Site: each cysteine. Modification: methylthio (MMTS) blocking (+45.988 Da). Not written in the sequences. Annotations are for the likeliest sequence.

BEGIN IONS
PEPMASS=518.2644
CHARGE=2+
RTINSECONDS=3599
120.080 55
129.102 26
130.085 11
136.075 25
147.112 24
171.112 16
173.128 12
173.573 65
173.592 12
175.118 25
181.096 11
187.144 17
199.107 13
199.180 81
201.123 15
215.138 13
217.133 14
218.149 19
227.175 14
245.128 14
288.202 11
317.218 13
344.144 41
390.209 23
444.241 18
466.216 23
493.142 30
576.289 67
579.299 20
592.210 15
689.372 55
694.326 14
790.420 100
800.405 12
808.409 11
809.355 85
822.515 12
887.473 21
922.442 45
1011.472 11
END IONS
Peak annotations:
129.102: y1-H2O
130.085: y1-NH3
147.112: y1
199.180: a2
201.123: y2-NH3
218.149: y2
227.175: b2
317.218: y3
344.144: int LDD
466.216: y4
493.142: int DDIC
579.299: y5
694.326: y6
809.355: y7
922.442: y8
Rank 1: ILDDICVAK, probability 0.99
Elemental formula: C44H78N10O14S2; Intensity explained: 42%; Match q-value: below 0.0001; Protein match: Lysine--tRNA ligase (Kars1, Q99MN1); Protein positions: 420-428; Observed mass: 1034.514 Da; Residues the ladder does not order: none

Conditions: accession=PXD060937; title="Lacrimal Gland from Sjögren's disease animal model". The sample was taken from Mus musculus. Sample conditions: material: lacrimal gland; strain: NOR/LtJ (NOD-derived); health: Sjögren's disease model (dry eye); time: 38 weeks of age; extract: urea lysate, S-Trap tryptic digest. The enzyme used for digestion was trypsin. Setup: Orbitrap Fusion ETD, HCD.